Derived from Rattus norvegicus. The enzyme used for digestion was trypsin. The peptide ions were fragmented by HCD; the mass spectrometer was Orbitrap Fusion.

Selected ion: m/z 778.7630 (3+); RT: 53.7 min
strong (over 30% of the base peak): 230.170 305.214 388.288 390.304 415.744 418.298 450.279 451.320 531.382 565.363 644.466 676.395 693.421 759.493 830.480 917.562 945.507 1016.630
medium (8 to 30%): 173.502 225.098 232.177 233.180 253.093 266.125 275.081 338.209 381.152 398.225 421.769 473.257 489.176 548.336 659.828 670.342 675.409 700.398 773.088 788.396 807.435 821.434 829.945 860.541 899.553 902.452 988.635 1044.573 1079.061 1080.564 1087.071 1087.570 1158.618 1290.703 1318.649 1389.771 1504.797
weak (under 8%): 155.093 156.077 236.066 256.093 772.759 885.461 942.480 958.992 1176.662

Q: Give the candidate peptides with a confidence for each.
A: (tmtpro)-LLLDTGVC(cam)NVDHQNK(tmtpro), probability 0.99

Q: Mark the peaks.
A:
m/z 565.36: y2
m/z 418.30: b1
m/z 531.38: b2
m/z 759.49: b4
m/z 917.56: b6
m/z 693.42: y3
m/z 451.32: y1
m/z 305.21: tag ion
m/z 415.74: y4 2+
m/z 830.48: y4
m/z 644.47: b3
m/z 1016.63: b7
m/z 945.51: y5
m/z 676.40: y3-NH3
m/z 390.30: a1
m/z 253.09: int DH
m/z 860.54: b5
m/z 275.08: int C(cam)N
m/z 1504.80: b11
m/z 788.40: y11 2+
m/z 773.09: precursor-NH3 3+
m/z 225.10: int DH-CO
m/z 266.13: int HQ
m/z 473.26: y5 2+
m/z 659.83: y8 2+
m/z 548.34: y2-NH3
m/z 1318.65: y8
m/z 902.45: y13 2+
m/z 675.41: y3-H2O
m/z 821.43: b12 2+
m/z 1044.57: y6
m/z 489.18: int C(cam)NVD
m/z 988.64: a7
m/z 899.55: b6-H2O
m/z 1158.62: y7
m/z 1389.77: b10
m/z 1290.70: b9
m/z 381.15: int DHQ
m/z 885.46: b13 2+
m/z 1176.66: b8
m/z 942.48: b14 2+
m/z 958.99: y14 2+
m/z 772.76: precursor-H2O 3+

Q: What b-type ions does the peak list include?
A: b1, b2, b3, b4, b5, b6, b7, b8, b9, b10, b11, b12, b13 and b14.